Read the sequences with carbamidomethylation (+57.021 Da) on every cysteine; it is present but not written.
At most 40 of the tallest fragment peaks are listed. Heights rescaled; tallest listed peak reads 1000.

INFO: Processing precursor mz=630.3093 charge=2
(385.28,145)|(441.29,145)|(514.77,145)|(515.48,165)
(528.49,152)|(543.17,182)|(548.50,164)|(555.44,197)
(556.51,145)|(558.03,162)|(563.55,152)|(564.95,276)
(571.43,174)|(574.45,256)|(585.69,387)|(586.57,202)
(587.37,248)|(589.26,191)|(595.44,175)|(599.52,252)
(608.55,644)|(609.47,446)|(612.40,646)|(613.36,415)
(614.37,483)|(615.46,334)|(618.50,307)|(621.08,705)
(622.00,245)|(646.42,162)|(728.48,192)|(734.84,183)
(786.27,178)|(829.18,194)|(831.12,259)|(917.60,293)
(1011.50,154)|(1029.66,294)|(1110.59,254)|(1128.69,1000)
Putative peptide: (+43.01)-EAVEAAGGTAEVI - more likely than not, 70%
Precursor neutral mass: 1258.604 Da
Ions assigned:
ion	m/z
y(6)-18	571.43
b(6)	614.37
parent-18^2	621.08
y(7)	646.42
b(8)	728.48
y(10)	917.60
b(11)-18	1011.50
b(11)	1029.66
b(12)-18	1110.59
b(12)	1128.69

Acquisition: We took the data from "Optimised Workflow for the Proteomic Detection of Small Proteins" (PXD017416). Biological source: Bacillus subtilis subsp. subtilis str. 168. Recorded for this sample: strain: 168 trp+; material: cells; extract: Lys-C digest; method: LTQ Orbitrap Elite, CID. Tandem mass spectra were obtained by CID. MS2 resolution: low (0.5 m/z tolerance).